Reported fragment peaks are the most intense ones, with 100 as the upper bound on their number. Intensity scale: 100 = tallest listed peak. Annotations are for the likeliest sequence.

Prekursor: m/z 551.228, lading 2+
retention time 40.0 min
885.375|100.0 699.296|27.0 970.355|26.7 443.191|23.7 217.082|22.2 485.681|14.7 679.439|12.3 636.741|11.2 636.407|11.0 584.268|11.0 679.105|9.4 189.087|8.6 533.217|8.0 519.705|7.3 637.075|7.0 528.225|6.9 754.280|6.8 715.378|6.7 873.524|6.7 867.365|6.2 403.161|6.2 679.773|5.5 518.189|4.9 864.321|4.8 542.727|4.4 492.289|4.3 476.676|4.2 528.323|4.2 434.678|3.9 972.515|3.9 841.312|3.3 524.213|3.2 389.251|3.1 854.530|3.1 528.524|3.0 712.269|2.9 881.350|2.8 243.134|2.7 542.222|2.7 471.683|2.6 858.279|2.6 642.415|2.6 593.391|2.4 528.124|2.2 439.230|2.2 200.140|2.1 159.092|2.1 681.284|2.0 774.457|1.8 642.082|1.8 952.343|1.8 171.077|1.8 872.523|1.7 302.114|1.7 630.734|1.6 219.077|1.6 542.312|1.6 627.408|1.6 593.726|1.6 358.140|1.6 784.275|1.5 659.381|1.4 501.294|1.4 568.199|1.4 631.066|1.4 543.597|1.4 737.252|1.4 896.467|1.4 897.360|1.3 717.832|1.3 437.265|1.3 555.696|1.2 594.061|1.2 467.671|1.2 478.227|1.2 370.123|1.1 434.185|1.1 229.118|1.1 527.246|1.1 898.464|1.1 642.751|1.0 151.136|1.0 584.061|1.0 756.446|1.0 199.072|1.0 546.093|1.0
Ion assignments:
y4	527.246
y5 +G	584.268
y6 +D	699.296
y7 +W	885.375
y7++	443.191
b2 +SE	217.082
b3 +W	403.161
b4 +D	518.189
b6 +GH	712.269
b7 +E	841.312
b8 +E	970.355
b8++	485.681
y2-H2O	243.134
y6-H2O	681.284
y7-H2O	867.365
y7-H2O++	434.185
b2-H2O	199.072
b8-H2O	952.343
b8-H2O++	476.676
a2	189.087
prec-H2O++	542.222
WD internal	302.114
imm(W)	159.092
Proposed sequence: SEWDGHEEL (confidence 0.99)
Modified residues: none
Calculated mass: 1100.4411 Da
Bonds covered: 7 of 8
Source protein: Bridging integrator 2 (BIN2, Q9UBW5)
Location: 91-99
Order not shown by the fragments: S1-E2

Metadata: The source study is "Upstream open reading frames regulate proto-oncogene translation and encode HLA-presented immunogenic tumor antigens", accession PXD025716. Species of origin: Homo sapiens. Sample details: material: CD34-enriched hematopoietic progenitor cells from mobilized blood; clinical group: benign (no hematological malignancy); extract: HLA class I peptides (W6/32 immunoaffinity); method: nano-LC-MS/MS, Orbitrap Fusion Lumos, CID, positive. Protease digestion: not performed. Fragmentation mode: CID.